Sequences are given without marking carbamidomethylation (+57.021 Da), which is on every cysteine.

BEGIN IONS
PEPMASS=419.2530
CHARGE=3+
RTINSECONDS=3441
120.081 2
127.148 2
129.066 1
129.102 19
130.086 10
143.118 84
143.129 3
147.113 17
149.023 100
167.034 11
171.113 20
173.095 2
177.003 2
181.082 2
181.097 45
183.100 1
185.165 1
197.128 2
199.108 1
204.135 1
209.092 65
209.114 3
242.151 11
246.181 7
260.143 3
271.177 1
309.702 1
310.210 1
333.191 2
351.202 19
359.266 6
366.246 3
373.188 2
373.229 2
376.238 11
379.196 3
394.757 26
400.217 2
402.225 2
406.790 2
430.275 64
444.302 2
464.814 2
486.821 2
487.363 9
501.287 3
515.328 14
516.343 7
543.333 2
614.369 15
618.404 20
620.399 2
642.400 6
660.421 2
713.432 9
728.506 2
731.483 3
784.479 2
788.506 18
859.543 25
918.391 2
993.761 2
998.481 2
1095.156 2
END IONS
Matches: {"EPGIAGLMKIVK": "99%"}
Modified residues: none | Chemical formula: C57H102N14O15S | Monoisotopic mass: 1254.7370 Da | Precursor mass error: +0.2 ppm | Share of listed intensity explained: 62% | Bonds covered: 11 of 11 | Protein's organism: Homo sapiens
Fragment ions:
m/z 147.113: y1
m/z 246.181: y2
m/z 359.266: y3
m/z 487.363: y4
m/z 618.404: y5
m/z 309.702: y5^2
m/z 731.483: y6
m/z 366.246: y6^2
m/z 788.506: y7
m/z 394.757: y7^2
m/z 859.543: y8
m/z 430.275: y8^2
m/z 486.821: y9^2
m/z 515.328: y10^2
m/z 376.238: y11^3
m/z 129.102: y1-18
m/z 130.086: y1-17
m/z 209.092: b2-18
m/z 379.196: b4-18
m/z 199.108: a2
m/z 129.066: internal AG
m/z 143.118: internal GI-28
m/z 171.113: internal GI
m/z 242.151: internal GIA
m/z 260.143: internal MK
m/z 373.188: internal AGLM
m/z 373.229: internal LMK

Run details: Organism: Homo sapiens. Protein cleavage by trypsin. Tandem mass spectra were obtained by HCD.